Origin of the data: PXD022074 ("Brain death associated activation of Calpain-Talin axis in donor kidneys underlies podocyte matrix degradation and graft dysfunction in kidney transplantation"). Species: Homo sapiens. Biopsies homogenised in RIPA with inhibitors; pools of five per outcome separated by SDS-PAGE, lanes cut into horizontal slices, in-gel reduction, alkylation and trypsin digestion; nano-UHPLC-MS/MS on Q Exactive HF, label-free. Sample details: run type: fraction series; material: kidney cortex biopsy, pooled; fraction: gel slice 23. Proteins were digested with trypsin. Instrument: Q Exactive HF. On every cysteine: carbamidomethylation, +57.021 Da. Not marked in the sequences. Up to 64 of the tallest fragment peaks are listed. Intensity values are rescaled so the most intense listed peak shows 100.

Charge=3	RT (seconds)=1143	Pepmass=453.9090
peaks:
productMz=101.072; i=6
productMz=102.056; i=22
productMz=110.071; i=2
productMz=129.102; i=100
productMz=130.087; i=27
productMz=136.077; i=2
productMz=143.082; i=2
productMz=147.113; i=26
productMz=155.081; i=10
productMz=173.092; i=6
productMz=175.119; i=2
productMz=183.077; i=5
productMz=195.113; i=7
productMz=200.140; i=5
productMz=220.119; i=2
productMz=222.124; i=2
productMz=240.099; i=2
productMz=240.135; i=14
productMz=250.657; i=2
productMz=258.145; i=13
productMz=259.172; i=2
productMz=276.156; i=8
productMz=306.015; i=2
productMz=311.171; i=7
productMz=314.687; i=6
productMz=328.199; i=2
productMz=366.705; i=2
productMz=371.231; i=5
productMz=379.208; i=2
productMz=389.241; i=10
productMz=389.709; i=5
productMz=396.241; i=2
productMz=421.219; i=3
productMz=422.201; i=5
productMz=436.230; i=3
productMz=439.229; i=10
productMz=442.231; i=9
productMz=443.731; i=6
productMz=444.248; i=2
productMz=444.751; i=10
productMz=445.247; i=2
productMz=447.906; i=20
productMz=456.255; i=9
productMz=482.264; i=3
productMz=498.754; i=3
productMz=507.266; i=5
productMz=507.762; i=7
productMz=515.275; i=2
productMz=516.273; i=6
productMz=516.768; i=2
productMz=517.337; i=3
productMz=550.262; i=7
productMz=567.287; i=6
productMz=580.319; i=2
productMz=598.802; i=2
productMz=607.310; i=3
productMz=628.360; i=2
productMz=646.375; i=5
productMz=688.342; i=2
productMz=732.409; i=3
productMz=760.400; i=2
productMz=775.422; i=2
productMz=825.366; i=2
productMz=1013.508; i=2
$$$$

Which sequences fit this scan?
EAKQQEEKIEK
Assignment confidence: secure

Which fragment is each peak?
| m/z | ion |
|---|---|
| 101.072 | immonium Q |
| 102.056 | a1 |
| 129.102 | y1-H2O |
| 130.087 | y1-NH3 |
| 147.113 | y1 |
| 173.092 | a2 |
| 183.077 | b2-H2O |
| 200.140 | internal AK |
| 220.119 | b4-H2O++ |
| 250.657 | y4-NH3++ |
| 258.145 | y2-H2O |
| 259.172 | y4++ |
| 276.156 | y2 |
| 311.171 | b3-H2O |
| 314.687 | y5-H2O++ |
| 328.199 | internal AKQ |
| 371.231 | y3-H2O |
| 379.208 | y6-H2O++ |
| 389.241 | y3 |
| 422.201 | b7++ |
| 439.229 | b4-H2O |
| 443.731 | y7-NH3++ |
| 447.906 | p-H2O+++ |
| 456.255 | internal AKQQ |
| 507.266 | y8-H2O++ |
| 507.762 | y8-NH3++ |
| 516.273 | y8++ |
| 517.337 | y4 |
| 567.287 | b5-H2O |
| 580.319 | y9++ |
| 598.802 | b10-NH3++ |
| 607.310 | b10++ |
| 628.360 | y5-H2O |
| 646.375 | y5 |
| 775.422 | y6 |
| 825.366 | b7-H2O |

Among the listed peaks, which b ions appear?
b7 and b10.